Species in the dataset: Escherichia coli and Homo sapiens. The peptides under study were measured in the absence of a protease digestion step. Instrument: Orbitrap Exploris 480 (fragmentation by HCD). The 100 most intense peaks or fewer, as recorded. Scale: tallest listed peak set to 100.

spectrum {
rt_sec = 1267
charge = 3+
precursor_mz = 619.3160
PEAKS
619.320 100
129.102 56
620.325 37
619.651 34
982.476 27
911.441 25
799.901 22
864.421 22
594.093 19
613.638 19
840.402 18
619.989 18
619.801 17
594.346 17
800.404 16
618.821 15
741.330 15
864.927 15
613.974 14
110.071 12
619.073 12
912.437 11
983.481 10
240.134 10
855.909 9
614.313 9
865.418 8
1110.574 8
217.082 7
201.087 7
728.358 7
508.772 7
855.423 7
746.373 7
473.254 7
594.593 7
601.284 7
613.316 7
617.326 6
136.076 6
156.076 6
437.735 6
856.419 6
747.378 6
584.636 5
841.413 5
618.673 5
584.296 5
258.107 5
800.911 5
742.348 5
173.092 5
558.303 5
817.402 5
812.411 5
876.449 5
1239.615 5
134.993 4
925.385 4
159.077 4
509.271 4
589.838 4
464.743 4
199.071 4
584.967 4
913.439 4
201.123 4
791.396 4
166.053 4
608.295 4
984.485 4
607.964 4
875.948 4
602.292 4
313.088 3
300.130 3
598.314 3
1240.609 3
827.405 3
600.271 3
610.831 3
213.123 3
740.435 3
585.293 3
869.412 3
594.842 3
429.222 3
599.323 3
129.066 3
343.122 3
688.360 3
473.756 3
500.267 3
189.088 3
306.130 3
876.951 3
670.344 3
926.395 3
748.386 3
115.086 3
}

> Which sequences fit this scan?
KEGSSKEKAAVFRSMNS - near certain, 99%

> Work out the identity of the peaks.
b2-H2O 240.134, b8-NH3^2+ 429.222, b8^2+ 437.735, b9-NH3^2+ 464.743, b9^2+ 473.254, b9^2+ isotope 473.756, b10^2+ 508.772, b10^2+ isotope 509.271, b11^2+ 558.303, precursor-H2O^3+ 613.316, precursor-NH3^3+ 613.638, precursor-NH3^3+ isotope 613.974, precursor-NH3^3+ 2nd isotope 614.313, b6 617.326, precursor^3+ 619.320, precursor^3+ isotope 619.651, precursor^3+ 2nd isotope 619.989, precursor^3+ 3rd isotope 620.325, b7-H2O 728.358, y6 741.330, b7 746.373, b7 isotope 747.378, b7 2nd isotope 748.386, y15^2+ 799.901, y15^2+ isotope 800.404, y15^2+ 2nd isotope 800.911, y7 840.402, y7 isotope 841.413, y16-H2O^2+ 855.423, y16-NH3^2+ 855.909, y16^2+ 864.421, y16^2+ isotope 864.927, b16^2+ 875.948, b16^2+ isotope 876.449, b16^2+ 2nd isotope 876.951, y8 911.441, y8 isotope 912.437, y8 2nd isotope 913.439, y9 982.476, y9 isotope 983.481, y9 2nd isotope 984.485, y10 1110.574, y11 1239.615, y11 isotope 1240.609

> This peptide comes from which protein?
Aminoacyl tRNA synthase complex-interacting multifunctional protein 2 (AIMP2, Q13155, Homo sapiens), residues 245 to 261.

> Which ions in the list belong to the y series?
y6, y7, y8, y9, y10, y11, y15 and y16.

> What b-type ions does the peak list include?
b6, b7, b8, b9, b10, b11 and b16.